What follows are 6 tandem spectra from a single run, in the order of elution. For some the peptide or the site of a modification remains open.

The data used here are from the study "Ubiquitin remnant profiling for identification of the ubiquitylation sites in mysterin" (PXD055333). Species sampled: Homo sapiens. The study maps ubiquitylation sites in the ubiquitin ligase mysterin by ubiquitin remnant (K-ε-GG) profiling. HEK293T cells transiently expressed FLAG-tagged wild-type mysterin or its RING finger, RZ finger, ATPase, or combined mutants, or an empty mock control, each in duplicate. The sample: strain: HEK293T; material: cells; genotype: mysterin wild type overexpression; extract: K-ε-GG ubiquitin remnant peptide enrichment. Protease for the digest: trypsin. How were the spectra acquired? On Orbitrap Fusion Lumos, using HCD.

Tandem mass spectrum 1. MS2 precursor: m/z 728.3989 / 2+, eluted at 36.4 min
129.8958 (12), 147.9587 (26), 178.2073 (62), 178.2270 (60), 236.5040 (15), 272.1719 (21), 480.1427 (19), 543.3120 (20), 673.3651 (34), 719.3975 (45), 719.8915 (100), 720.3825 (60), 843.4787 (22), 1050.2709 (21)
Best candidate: QLEK(+114.04)AVSGKEPR (90%)
PTMs: a diglycine remnant of ubiquitin on K4
Cleavages seen: 4 of 11
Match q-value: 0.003
From protein: 26S proteasome non-ATPase regulatory subunit 3 (PSMD3, O43242)
Position in protein: 81-92
Explained peaks: y2 (272.1719), y9^2+ (543.3120), y6 (673.3651), prec-H2O^2+ (719.3975), prec-NH3^2+ (719.8915), y8 (843.4787)

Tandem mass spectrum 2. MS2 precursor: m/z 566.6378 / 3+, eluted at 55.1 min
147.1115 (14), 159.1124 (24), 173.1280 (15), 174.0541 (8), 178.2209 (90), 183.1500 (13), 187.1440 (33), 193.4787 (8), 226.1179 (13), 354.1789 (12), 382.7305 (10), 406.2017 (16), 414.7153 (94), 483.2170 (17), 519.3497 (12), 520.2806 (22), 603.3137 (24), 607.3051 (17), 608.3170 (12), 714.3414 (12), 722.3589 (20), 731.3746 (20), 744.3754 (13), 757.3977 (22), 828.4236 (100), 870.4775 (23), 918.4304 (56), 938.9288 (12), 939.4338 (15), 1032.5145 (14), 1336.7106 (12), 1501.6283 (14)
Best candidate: WK(+114.04)QLSLPQQEAQK (90%)
PTMs: a diglycine remnant of ubiquitin on K2
Cleavages seen: 5 of 12
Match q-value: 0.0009
From protein: AP-2 complex subunit alpha-1 (AP2A1, O95782)
Position in protein: 879-891
Explained peaks: y1 (147.1115), int(PQ) (226.1179), int(PQQ) (354.1789), y7-NH3^2+ (406.2017), y7^2+ (414.7153), y5 (603.3137), y6-NH3 (714.3414), y6 (731.3746), b5 (757.3977), y7 (828.4236), b6 (870.4775)

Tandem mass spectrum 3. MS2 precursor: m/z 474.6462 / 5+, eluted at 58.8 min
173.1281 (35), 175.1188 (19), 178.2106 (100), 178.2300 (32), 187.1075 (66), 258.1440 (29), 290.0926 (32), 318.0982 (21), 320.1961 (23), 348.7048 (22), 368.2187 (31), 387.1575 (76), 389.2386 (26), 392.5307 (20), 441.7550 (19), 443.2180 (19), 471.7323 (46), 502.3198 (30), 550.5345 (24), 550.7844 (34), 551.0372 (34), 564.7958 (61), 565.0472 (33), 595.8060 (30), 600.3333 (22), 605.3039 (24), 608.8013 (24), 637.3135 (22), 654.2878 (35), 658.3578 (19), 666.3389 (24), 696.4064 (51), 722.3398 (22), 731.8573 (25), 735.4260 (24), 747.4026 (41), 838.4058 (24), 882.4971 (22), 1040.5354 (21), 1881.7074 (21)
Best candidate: (+42.01)-AFGK(+114.04)SHRDPYATSVGHLIEK (90%)
PTMs: acetylation on the N-terminus and a diglycine remnant of ubiquitin on K4
Cleavages seen: 5 of 19
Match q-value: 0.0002
From protein: TOM1-like protein 1 (TOM1L1, O75674)
Position in protein: 2-21
Explained peaks: y2-H2O (258.1440), y5^2+ (320.1961), y6^2+ (348.7048), y3 (389.2386), y8^2+ (441.7550), y4 (502.3198), y11-H2O^2+ (600.3333), y6 (696.4064), y8 (882.4971)

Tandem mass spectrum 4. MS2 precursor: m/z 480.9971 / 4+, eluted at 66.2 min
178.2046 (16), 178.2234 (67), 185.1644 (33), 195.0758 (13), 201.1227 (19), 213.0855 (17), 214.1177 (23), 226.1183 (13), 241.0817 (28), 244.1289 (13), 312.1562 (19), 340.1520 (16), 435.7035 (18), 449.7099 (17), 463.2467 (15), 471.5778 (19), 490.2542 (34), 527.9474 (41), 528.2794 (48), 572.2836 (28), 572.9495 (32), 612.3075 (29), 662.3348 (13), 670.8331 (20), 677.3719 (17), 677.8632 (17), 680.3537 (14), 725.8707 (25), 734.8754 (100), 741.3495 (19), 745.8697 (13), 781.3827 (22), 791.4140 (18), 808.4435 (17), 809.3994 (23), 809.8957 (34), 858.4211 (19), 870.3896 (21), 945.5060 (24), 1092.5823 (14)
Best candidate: (-17.03)-QEVIDK(+114.04)LKEEAEQHK (70%); (-17.03)-QEVIDKLK(+114.04)EEAEQHK (30%)
From protein: NF-kappa-B essential modulator (IKBKG, Q9Y6K9)
Position in protein: 278-292
Explained peaks, taking the likeliest candidate: a2 (213.0855), b2 (241.0817), a3 (312.1562), b3 (340.1520), y7^2+ (435.7035), y11^3+ (490.2542), y12^3+ (527.9474), y12^3+ isotope (528.2794), y5 (612.3075), y10^2+ (677.3719), y11-H2O^2+ (725.8707), y11^2+ (734.8754), y6 (741.3495), y12^2+ (791.4140), y7 (870.3896)

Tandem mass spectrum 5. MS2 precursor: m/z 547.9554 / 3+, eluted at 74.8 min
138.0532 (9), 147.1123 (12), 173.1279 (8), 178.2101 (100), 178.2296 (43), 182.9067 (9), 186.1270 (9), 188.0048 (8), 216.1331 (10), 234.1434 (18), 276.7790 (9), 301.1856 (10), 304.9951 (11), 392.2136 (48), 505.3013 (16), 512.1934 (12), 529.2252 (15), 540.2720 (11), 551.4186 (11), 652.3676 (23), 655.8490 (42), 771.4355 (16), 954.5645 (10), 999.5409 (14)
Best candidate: MSLPDVDLDLK(+114.04)GPK (90%)
PTMs: a diglycine remnant of ubiquitin on K11
Cleavages seen: 5 of 13
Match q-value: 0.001
From protein: Neuroblast differentiation-associated protein AHNAK (AHNAK, Q09666)
Position in protein: 1067-1080
Explained peaks: y1 (147.1123), y3 (301.1856), y11^2+ (655.8490), y6 (771.4355), y8 (999.5409)

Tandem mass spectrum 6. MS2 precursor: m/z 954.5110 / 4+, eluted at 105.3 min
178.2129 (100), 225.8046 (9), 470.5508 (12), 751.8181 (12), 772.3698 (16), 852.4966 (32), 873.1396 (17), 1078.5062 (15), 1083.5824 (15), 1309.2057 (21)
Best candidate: EALAQC(+57.02)VLAEIPQQVVGYFNTYK(+114.04)LLPPKNPATK (60%)
Explained peaks: b7 (772.3698), y8 (852.4966), y22^3+ (873.1396), y22^2+ (1309.2057)